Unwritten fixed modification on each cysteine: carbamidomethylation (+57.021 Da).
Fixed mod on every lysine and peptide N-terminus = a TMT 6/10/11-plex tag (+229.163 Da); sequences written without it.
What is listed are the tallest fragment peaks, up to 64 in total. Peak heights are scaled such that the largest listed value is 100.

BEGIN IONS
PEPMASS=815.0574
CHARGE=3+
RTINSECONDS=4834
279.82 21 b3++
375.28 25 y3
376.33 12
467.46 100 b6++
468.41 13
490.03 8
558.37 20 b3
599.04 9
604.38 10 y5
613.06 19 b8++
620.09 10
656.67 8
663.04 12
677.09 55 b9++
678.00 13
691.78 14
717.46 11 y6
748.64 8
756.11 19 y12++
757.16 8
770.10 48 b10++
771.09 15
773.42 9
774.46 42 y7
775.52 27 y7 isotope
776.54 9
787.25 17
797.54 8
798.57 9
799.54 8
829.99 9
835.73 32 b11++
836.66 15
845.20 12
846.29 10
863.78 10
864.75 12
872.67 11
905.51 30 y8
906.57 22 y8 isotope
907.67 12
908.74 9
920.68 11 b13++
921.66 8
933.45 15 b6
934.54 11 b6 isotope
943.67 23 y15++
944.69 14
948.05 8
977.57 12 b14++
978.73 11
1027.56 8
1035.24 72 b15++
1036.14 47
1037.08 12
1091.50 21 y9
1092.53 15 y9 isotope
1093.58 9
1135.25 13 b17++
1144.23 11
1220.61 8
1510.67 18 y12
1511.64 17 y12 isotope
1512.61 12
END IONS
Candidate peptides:
1. RGDYPDYQQWMGLNDSIR | 99%
Mods: only the fixed ones
Elemental formula: C104[13C]4H160N29[15N]O33S
Calculated monoisotopic mass: 2442.1589 Da
Share of listed intensity explained: 62%
Backbone bonds with an ion: 11 of 17
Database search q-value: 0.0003
Observed mass: 2442.150 Da
Order taken from the database: R1-D3, Y4-D6, Y7-Q8, S16-I17

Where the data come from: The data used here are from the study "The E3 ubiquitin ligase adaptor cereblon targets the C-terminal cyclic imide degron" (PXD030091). Species in the dataset: Homo sapiens and Bos taurus. The sample: material: eye lens; extract: tryptic peptides, high-pH reversed-phase fraction; fraction: 4. Protein digestion was performed with trypsin. The peptide ions were fragmented by CID; the mass spectrometer was Orbitrap Fusion Lumos. Expect fragment mass errors of up to 0.5 m/z.